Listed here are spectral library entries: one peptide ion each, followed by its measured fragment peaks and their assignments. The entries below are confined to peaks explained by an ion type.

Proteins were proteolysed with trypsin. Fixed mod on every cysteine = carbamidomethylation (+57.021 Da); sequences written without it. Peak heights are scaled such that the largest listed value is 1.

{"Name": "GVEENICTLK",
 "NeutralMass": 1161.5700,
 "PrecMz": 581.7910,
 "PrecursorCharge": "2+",
 "peak_list": [[102.055, 0.18, "imm. E"], [129.102, 1.00, "a2"], [130.086, 0.09, "y1-NH3"], [133.043, 0.04, "imm. C(cam)"], [147.113, 0.14, "y1"], [157.097, 0.23, "b2"], [200.139, 0.06, "NI-CO internal"], [201.123, 0.03, "VE-CO internal"], [226.082, 0.02, "EN-H2O internal"], [228.134, 0.04, "NI internal"], [229.118, 0.02, "VE internal"], [231.097, 0.04, "EE-CO internal"], [241.081, 0.09, "EE-H2O internal"], [244.075, 0.03, "CT-H2O internal"], [244.092, 0.04, "EN internal"], [259.092, 0.04, "EE internal"], [260.197, 0.07, "y2"], [262.085, 0.04, "CT internal"], [286.139, 0.04, "b3"], [355.124, 0.08, "EEN-H2O internal"], [357.159, 0.03, "ICT-H2O internal"], [361.244, 0.08, "y3"], [373.135, 0.05, "EEN internal"], [375.169, 0.03, "ICT internal"], [521.274, 0.19, "y4"], [634.359, 0.05, "y5"], [748.401, 0.07, "y6"], [877.443, 0.05, "y7"], [988.473, 0.02, "y8-H2O"], [1006.485, 0.07, "y8"]]}
Conf.: 99%